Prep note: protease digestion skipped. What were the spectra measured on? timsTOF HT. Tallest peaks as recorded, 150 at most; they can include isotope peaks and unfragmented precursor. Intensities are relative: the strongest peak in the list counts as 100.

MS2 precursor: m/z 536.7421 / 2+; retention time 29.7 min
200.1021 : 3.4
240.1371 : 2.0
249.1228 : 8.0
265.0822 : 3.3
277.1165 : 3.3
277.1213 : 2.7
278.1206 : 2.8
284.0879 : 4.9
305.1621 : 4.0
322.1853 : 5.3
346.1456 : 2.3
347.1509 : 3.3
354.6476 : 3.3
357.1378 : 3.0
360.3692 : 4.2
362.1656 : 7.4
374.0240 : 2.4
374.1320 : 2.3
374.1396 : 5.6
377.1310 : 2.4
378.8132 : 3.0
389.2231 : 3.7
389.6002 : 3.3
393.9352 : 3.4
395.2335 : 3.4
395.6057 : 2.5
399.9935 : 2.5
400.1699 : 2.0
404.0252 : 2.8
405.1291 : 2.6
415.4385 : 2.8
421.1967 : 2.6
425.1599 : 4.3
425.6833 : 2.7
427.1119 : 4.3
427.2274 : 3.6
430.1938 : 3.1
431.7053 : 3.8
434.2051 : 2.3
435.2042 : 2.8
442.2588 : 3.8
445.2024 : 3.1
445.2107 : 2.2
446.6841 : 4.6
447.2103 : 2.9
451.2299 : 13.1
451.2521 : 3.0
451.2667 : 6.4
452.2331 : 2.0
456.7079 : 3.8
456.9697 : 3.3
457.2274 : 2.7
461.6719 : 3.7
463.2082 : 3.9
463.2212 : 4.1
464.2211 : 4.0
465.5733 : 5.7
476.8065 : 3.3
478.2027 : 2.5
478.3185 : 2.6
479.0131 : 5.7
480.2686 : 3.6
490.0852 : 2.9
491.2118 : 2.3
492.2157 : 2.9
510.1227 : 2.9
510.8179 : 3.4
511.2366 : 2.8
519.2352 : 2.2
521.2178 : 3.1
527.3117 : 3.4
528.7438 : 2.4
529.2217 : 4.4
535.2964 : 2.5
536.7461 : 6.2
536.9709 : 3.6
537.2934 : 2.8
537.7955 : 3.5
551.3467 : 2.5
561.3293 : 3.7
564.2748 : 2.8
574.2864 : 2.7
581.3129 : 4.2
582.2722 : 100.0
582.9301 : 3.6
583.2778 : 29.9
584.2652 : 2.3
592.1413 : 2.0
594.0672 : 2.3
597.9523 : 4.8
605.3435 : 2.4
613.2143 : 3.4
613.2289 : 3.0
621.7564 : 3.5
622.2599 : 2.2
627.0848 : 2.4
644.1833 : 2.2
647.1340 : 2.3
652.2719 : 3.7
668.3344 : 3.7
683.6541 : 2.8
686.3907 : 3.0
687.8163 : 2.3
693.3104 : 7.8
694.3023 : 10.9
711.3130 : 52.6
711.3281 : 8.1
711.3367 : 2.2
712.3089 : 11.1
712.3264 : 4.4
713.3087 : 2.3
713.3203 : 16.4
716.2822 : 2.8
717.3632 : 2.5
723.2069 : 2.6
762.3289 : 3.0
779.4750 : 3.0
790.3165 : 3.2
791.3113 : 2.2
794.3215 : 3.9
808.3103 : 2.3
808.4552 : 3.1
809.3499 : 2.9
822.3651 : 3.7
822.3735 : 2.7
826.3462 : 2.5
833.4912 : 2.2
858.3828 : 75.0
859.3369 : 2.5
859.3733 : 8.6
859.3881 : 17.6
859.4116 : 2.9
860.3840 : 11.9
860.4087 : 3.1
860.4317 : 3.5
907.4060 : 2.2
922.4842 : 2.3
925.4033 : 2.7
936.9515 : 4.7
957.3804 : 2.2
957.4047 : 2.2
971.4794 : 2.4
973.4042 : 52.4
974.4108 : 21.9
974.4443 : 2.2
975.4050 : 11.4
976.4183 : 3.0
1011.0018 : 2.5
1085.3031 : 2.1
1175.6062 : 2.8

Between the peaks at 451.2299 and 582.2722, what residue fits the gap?
The spacing comes out at 131.0423. That corresponds to methionine (M), residue mass 131.0405.

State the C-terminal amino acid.
It is phenylalanine (F).

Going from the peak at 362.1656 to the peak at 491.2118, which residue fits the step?
Gap of 129.0462 observed, consistent with residue mass 129.0426 for glutamate (E).

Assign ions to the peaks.
mz,ion
249.1228,internal-FE-CO
277.1165,internal-FE
305.1621,y2-NH3
322.1853,y2
347.1509,y5-H2O^2
362.1656,b3
434.2051,y3-NH3
445.2024,b7-H2O^2
451.2299,y3
452.2331,y3+i
463.2212,a4
478.2027,y7-H2O^2
491.2118,b4
536.7461,precursor^2
582.2722,y4
583.2778,y4+i
693.3104,y5-H2O
711.3130,y5
858.3828,y6
859.3881,y6+i
860.3840,y6+2i
907.4060,b7
973.4042,y7
974.4108,y7+i

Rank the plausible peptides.
VDFEMERF (confident, 99%)

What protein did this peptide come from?
Ras-related protein Rab-34 (Rab34, Q64008), residues 87 to 94 (not unique: other genes encoding it, 1).

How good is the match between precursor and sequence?
The theoretical m/z is 536.7420, which gives an error of +0.1 ppm.

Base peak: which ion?
Ion: y4. m/z: 582.2722. Corresponds to the last 4 residues (MERF), charge 1+.

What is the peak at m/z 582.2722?
Peak at m/z 582.2722, assigned y4: the last 4 residues (MERF), charge 1+.